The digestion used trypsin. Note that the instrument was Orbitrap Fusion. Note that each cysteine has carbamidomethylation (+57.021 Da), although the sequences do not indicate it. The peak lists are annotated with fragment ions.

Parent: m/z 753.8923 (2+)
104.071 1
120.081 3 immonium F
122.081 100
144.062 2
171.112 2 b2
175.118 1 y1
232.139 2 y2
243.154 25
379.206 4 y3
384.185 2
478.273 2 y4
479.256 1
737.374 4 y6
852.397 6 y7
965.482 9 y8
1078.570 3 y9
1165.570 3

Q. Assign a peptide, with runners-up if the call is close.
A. LGGNSLLDCVVFGR, probability 0.99

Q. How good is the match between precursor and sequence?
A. Computed m/z 753.8903, giving +2.7 ppm error.